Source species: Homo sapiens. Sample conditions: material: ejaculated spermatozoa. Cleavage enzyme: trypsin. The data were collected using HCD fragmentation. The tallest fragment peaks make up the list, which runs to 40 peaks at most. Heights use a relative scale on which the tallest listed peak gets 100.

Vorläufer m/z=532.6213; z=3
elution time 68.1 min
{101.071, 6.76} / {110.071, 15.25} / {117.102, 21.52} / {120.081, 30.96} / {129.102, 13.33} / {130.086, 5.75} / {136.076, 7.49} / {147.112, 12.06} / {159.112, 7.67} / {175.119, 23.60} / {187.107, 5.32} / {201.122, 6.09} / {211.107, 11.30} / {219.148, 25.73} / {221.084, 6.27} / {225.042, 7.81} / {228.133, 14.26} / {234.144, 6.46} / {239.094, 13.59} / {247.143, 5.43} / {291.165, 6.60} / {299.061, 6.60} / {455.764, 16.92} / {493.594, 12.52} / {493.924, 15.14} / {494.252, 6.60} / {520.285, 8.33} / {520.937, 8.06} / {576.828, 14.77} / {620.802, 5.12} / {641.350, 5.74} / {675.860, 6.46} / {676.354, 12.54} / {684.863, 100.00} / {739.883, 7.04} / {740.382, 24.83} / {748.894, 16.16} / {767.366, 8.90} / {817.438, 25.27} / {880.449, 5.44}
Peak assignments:
175.119 y1 +R
455.764 y7 2+
520.285 y8 2+ +E
576.828 y9 2+ +L
641.350 y10 2+ +E
684.863 y11 2+ +S
748.894 y12 2+ +Q
228.133 b2 +VQ
675.860 y11-H2O 2+
676.354 y11-NH3 2+
739.883 y12-H2O 2+
740.382 y12-NH3 2+
211.107 b2-NH3
201.122 int. LS
101.071 imm(Q)
110.071 imm(H)
Likeliest peptide: VQSELEHLSELRR (almost certain)
PTMs: none; Molecular formula: C67H114N22O23; Calculated mass: 1594.8427 Da; Error: -0.4 ppm; Intensity explained: 52%; Bonds covered: 7 of 12; Source protein: Cilia- and flagella-associated protein 119 (CFAP119, A1A4V9); Protein's organism: Homo sapiens